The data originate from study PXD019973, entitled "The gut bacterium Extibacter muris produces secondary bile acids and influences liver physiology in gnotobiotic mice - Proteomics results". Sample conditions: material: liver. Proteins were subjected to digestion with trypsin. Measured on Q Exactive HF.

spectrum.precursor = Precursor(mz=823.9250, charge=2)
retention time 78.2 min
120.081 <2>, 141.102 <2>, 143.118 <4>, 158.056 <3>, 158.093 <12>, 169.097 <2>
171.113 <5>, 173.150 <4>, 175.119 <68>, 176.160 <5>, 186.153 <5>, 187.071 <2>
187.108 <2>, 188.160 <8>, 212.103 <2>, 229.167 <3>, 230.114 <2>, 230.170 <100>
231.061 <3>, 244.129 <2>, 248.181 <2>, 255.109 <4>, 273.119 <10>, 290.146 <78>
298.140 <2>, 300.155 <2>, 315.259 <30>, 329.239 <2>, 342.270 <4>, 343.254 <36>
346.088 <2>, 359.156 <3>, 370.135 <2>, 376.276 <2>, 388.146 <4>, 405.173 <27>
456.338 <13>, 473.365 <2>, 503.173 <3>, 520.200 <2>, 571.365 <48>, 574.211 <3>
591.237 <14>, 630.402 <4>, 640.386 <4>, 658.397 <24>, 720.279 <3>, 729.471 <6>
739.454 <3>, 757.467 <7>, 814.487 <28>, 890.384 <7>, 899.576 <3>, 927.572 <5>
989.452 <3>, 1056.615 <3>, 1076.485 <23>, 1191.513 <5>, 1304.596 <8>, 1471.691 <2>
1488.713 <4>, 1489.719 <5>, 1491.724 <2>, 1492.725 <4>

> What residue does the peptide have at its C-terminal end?
R = arginine.

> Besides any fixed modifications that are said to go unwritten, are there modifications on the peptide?
Yes. Present: a TMT 6/10/11-plex tag on the N-terminus.

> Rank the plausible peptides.
(+229.16)-ILDSVGIEADDDR
How sure: 0.99

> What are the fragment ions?
y1 (175.119) | y2 (290.146) | y3 (405.173) | y4 (520.200) | y5 (591.237) | y6 (720.279) | y8 (890.384) | y9 (989.452) | y10 (1076.485) | y11 (1191.513) | y12 (1304.596) | b1 (343.254) | b2 (456.338) | b3 (571.365) | b4 (658.397) | b5 (757.467) | b6 (814.487) | b7 (927.572) | b8 (1056.615) | y1-NH3 (158.093) | y2-NH3 (273.119) | y3-NH3 (388.146) | y4-NH3 (503.173) | y5-NH3 (574.211) | b4-H2O (640.386) | b5-H2O (739.454) | a1 (315.259) | a4 (630.402) | a5 (729.471) | a7 (899.576) | internal-GI-CO (143.118) | internal-SV-H2O (169.097) | internal-GI (171.113) | internal-AD (187.071) | internal-SV (187.108) | internal-DD (231.061) | internal-SVG (244.129) | internal-GIE (300.155) | internal-DDD (346.088) | internal-DSVG (359.156) | tag ion (230.170)

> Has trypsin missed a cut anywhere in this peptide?
Missed sites: 0.

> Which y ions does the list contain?
y1, y2, y3, y4, y5, y6, y8, y9, y10, y11 and y12.

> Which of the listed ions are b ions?
b1, b2, b3, b4, b5, b6, b7 and b8.

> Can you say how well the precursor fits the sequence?
The theoretical m/z is 823.9254, which gives an error of -0.4 ppm.